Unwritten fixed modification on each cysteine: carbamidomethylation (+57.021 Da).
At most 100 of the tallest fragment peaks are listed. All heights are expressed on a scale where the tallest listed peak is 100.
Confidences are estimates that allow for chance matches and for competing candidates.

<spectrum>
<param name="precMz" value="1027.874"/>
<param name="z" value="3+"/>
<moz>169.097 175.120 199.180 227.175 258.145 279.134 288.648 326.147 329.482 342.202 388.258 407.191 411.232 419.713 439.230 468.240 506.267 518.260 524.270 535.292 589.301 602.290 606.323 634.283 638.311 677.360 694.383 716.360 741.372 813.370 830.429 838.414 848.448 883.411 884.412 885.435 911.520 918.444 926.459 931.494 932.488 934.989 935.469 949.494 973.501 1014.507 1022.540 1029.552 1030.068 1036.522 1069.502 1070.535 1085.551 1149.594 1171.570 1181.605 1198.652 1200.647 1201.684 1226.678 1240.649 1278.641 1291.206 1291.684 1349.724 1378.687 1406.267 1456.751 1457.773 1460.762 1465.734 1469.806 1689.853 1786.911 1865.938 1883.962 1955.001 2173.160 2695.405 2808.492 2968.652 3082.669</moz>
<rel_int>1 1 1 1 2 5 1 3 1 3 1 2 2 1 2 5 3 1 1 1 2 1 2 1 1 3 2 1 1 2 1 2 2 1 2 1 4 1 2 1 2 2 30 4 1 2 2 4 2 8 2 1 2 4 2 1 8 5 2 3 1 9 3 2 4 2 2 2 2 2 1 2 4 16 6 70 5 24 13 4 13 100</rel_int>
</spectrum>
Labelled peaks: 175.120 y1 +R | 741.372 y6 | 838.414 y7 +P | 419.713 y7 2+ | 935.469 y8 +P | 468.240 y8 2+ | 1036.522 y9 +T | 1149.594 y10 +L | 1689.853 y15 | 1786.911 y16 +P | 1883.962 y17 +P | 1955.001 y18 +A | 1240.649 y23 2+ | 227.175 b2 +LL | 342.202 b3 +D | 716.360 b6 +YPN | 1198.652 b11 | 918.444 y8-NH3 | 1460.762 y13-NH3 | 885.435 y16-NH3 2+ | 1865.938 y17-H2O | 813.370 b7-NH3 | 926.459 b8-NH3 | 199.180 a2 | 169.097 AP internal | 326.147 PNN internal | 407.191 PPPD internal | 439.230 PNNL internal | 638.311 PPDVTQ internal
Candidate sequences:
1) LLDYPNNLLAAPPPDVTQLTPPSHDLNR (0.99)
Modifications: none
Formula: C138H217N37O43
Organism: Mus musculus
Peptide ends: one end was not made by the enzyme
Order not fixed by the main ion series: Y4-P5, N7-A10, P14-Q18, S23-N27

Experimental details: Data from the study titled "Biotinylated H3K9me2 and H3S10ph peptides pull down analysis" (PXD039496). Species sampled: Mus musculus. Conditions of this sample: strain: EGFP-SSC cell line; material: spermatogonial stem cell lysate; treatment: H3S10ph peptide bait; time: 48 h differentiation co-culture; extract: biotin-streptavidin peptide pull-down, on-bead digest. The sample was digested using trypsin. MS/MS acquired on Orbitrap Fusion Lumos. Fragment peaks have been charge-reduced to 1+ wherever their charge could be determined.